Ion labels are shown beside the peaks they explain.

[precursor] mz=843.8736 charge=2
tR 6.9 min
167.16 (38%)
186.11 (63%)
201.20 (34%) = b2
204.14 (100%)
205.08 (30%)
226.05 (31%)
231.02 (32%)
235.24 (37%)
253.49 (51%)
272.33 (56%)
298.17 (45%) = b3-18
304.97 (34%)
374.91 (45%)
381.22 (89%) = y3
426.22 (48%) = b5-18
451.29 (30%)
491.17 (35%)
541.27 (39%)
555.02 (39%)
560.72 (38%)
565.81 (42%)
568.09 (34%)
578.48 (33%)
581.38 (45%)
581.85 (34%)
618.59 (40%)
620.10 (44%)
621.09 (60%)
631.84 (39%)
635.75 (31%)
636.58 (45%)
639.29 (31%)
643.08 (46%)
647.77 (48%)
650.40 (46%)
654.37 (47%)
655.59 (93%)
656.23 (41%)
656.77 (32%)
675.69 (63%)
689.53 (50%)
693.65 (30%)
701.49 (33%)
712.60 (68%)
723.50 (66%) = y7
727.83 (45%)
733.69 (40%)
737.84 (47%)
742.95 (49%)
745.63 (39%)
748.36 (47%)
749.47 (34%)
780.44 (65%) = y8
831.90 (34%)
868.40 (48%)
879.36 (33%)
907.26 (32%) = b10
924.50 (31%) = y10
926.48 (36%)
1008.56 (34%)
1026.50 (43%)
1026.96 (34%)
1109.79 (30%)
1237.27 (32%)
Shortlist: {"EADAGAM[Oxidation]TGSGGPTSPHK": 0.90}
Modifications: oxidation on M7
Molecular formula: C67H107N21O28S
Error: +0.7 ppm
Bond coverage: 5 of 17
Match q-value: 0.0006
Source protein: Heterogeneous nuclear ribonucleoprotein K isoform X1 (LOC409007, A0A7M7GSW6)
Organism: Apis mellifera
Order not shown by the fragments: E1-A2, D3-T8, G9-S10, G12-S15, P16-K18

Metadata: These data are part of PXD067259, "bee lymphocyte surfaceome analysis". The biological material was derived from Apis mellifera. The proteins were cleaved with trypsin. These are HCD spectra acquired on Orbitrap Exploris 240. Low-resolution MS/MS; allow 0.5 m/z on fragment masses.